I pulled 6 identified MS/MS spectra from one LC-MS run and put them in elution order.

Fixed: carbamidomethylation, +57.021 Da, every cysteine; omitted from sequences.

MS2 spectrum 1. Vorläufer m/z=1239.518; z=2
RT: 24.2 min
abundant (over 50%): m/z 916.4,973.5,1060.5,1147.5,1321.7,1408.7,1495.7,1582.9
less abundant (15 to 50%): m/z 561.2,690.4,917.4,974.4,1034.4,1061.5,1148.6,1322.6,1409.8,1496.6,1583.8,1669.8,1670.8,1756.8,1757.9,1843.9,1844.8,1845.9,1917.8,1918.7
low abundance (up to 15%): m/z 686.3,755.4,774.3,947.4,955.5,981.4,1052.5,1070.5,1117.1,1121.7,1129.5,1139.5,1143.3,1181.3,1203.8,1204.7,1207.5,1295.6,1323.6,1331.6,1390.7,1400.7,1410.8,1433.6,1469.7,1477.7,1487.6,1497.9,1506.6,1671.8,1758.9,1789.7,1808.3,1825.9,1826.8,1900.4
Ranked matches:
1. TGSSSSQSSSSSSSSSSGPEEGEEVK	secure
Modifications: none
Share of listed intensity explained: 81%
Source protein: DUF1410 domain-containing protein (mhp447, Q600K8)
Protein's organism: Mesomycoplasma hyopneumoniae
Fragment matches:
561.2  y5
690.4  y6 +E
916.4  y8 +PE
973.5  y9 +G
1060.5  y10 +S
1147.5  y11 +S
1321.7  y13 +SS
1408.7  y14 +S
1495.7  y15 +S
1582.9  y16 +S
1669.8  y17 +S
1756.8  y18 +S
1843.9  y19 +S
1117.1  y23^2
1070.5  b12
1331.6  b15 +SSS
1917.8  b21
1390.7  y14-18
1477.7  y15-18
1825.9  y19-18
1052.5  b12-18
1139.5  b13-18
1400.7  b16-18
1487.6  b17-18
955.5  y9-18 or a11
1129.5  y11-18 or a13
917.4  y8 isotope
974.4  y9 isotope
1061.5  y10 isotope
1148.6  y11 isotope
1322.6  y13 isotope
1409.8  y14 isotope
1496.6  y15 isotope
1583.8  y16 isotope
1670.8  y17 isotope
1757.9  y18 isotope
1844.8  y19 isotope
1918.7  b21 isotope

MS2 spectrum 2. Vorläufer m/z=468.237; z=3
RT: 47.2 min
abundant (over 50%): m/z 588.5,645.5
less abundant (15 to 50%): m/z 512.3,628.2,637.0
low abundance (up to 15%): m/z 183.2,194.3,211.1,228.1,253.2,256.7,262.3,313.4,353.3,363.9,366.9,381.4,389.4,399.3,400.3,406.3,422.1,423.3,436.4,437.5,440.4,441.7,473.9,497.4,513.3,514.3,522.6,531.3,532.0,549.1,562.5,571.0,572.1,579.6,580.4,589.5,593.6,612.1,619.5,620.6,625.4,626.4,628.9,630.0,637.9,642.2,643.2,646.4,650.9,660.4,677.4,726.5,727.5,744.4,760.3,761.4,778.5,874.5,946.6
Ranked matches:
1. LNNDGYTLIHDK	secure
Modifications: none
Share of listed intensity explained: 59%
Source protein: Uncharacterized protein (mhp493, Q600G2)
Protein's organism: Mesomycoplasma hyopneumoniae
Fragment matches:
262.3  y2 +DK
399.3  y3 +H
512.3  y4 +I
625.4  y5 +L
726.5  y6 +T
363.9  y6^2
946.6  y8 +GY
473.9  y8^2
531.3  y9^2 +D
588.5  y10^2 +N
645.5  y11^2 +N
228.1  b2 +LN
677.4  b6
778.5  b7 +T
211.1  b2-17
579.6  y10-18^2 or y10-17^2
400.3  y3 isotope
513.3  y4 isotope
626.4  y5 isotope
727.5  y6 isotope

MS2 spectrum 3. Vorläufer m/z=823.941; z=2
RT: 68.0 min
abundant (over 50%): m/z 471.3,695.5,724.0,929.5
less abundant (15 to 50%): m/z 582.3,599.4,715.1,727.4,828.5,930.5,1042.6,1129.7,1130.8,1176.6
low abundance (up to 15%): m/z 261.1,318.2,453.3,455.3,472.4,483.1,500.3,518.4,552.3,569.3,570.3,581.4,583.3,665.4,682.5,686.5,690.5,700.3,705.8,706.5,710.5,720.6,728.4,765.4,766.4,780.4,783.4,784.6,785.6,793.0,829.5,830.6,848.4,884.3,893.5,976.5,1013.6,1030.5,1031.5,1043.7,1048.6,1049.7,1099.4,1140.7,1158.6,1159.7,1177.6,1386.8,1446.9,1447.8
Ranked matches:
1. SIGPYSLTTQQPLGGK	secure
Modifications: none
Share of listed intensity explained: 82%
Source protein: DNA-directed RNA polymerase subunit beta (rpoB, Q5ZZS1)
Protein's organism: Mesomycoplasma hyopneumoniae
Fragment matches:
261.1  y3 +GGK
471.3  y5 +PL
599.4  y6 +Q
727.4  y7 +Q
828.5  y8 +T
929.5  y9 +T
1042.6  y10 +L
1129.7  y11 +S
695.5  y13^2 +PY
1446.9  y14 +G
724.0  y14^2
780.4  y15^2 +I
518.4  b5
1048.6  b10
1176.6  b11 +Q
1386.8  b13 +PL
453.3  y5-18
581.4  y6-18
582.3  y6-17
710.5  y7-17
686.5  y13-18^2
715.1  y14-18^2
500.3  b5-18
700.3  b7-18
1030.5  b10-18
1031.5  b10-17
1158.6  b11-18
690.5  a7
472.4  y5 isotope
583.3  y6-17 isotope
728.4  y7 isotope
829.5  y8 isotope
930.5  y9 isotope
1043.7  y10 isotope
1049.7  b10 isotope
1130.8  y11 isotope
1159.7  b11-18 isotope
1177.6  b11 isotope
1447.8  y14 isotope

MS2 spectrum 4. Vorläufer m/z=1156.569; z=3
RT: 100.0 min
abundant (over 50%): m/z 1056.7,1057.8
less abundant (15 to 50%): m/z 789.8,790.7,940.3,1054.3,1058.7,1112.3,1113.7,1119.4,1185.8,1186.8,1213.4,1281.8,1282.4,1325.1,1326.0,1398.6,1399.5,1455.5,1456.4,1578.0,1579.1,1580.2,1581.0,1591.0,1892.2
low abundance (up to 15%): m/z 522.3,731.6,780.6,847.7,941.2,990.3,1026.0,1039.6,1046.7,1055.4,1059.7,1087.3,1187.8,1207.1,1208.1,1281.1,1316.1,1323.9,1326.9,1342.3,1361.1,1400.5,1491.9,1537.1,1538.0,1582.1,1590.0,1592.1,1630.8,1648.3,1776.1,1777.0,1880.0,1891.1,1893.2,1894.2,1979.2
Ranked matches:
1. LPVSYIFSHDSLMVGEDGPTHEPVEQLAMLR	probable
Modifications: none
Share of listed intensity explained: 41%
Source protein: transketolase (tktA, Q600M4)
Protein's organism: Mesomycoplasma hyopneumoniae
Fragment matches:
731.6  y6
1056.7  y9 +PVE
1185.8  y10 +E
1578.0  y14
789.8  y14^2
940.3  y17^2 +GED
1281.1  y23^2
1325.1  y24^2 +S
1398.6  y25^2 +F
1590.0  b14
1776.1  b16 +GE
1891.1  b17 +D
1591.0  b29^2
1039.6  y9-17
780.6  y14-18^2
1057.8  y9 isotope
1579.1  y14 isotope
1777.0  b16 isotope

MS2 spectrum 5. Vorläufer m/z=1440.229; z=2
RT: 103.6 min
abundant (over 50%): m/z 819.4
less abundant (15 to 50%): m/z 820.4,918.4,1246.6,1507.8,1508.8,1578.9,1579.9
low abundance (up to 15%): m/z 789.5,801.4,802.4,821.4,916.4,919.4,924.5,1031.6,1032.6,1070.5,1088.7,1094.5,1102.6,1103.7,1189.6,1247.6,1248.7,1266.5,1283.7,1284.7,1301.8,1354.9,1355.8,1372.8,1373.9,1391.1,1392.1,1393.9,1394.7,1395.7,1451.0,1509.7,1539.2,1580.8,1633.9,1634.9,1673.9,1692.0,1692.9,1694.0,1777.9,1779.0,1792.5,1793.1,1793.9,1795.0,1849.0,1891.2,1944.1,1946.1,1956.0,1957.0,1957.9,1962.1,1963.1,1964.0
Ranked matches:
1. GNPTIQVDVYTLAGGFGSAIVPSGASTGSR	probable
Modifications: none
Share of listed intensity explained: 78%
Source protein: Enolase (eno, Q601S2)
Protein's organism: Mesomycoplasma hyopneumoniae
Fragment matches:
819.4  y9
918.4  y10 +V
1031.6  y11 +I
1102.6  y12 +A
1189.6  y13 +S
1246.6  y14 +G
1393.9  y15 +F
1507.8  y17 +GG
1578.9  y18 +A
1692.0  y19 +L
1956.0  y21 +YT
924.5  b9
1301.8  b12 +YTL
1372.8  b13 +A
1633.9  b16 +GGF
1777.9  b18 +GS
1849.0  b19 +A
1962.1  b20 +I
801.4  y9-18
1070.5  b10-17
1283.7  b12-18
1944.1  b20-18
820.4  y9 isotope
919.4  y10 isotope
1032.6  y11 isotope
1103.7  y12 isotope
1247.6  y14 isotope
1394.7  y15 isotope
1508.8  y17 isotope
1579.9  y18 isotope
1634.9  b16 isotope
1692.9  y19 isotope
1779.0  b18 isotope
1957.0  y21 isotope

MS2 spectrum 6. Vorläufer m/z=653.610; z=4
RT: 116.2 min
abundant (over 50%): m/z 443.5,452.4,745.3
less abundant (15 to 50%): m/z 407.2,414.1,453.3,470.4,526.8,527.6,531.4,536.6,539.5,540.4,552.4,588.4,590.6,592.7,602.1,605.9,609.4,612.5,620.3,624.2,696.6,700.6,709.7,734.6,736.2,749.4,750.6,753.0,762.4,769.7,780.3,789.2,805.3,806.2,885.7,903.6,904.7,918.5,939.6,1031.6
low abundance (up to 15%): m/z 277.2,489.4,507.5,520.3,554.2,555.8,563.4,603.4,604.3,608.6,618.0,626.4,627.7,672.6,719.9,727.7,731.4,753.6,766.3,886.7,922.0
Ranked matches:
1. LVSIGEAVGIIAAQSIGEPGTQLTMR	probable
Modifications: none
Share of listed intensity explained: 32%
Source protein: DNA-directed RNA polymerase subunit beta' (rpoC, Q5ZZS2)
Protein's organism: Mesomycoplasma hyopneumoniae
Fragment matches:
407.2  y3 +TMR
520.3  y4 +L
749.4  y6 +TQ
602.1  y11^2
709.7  y13^2 +QS
745.3  y14^2 +A
922.0  y18^2
470.4  b5
769.7  b8 +EAV
939.6  b10 +GI
762.4  b16^2
731.4  y6-18
753.0  b16-18^2
452.4  y8^2 or b5-18
903.6  y8 or b19^2

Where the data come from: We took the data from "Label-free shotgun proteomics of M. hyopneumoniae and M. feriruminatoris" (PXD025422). The study's record names Mesomycoplasma hyopneumoniae 232 and Mycoplasma feriruminatoris. Washed cell pellets lysed in urea or SDS (FASP) buffer, reduced, alkylated, digested with Lys-C then trypsin, C18 desalted; nanoLC C18 120 min gradient on LTQ-Orbitrap Velos Pro, positive DDA top-20 CID. Experimental condition: strain: 232; material: cells; medium: Hayflick medium without glucose with 0.5% sodium pyruvate; time: 48 h growth. Peptides were generated by digestion with trypsin. Run on LTQ Orbitrap Velos, fragmented with CID. Expect fragment mass errors of up to 0.5 m/z.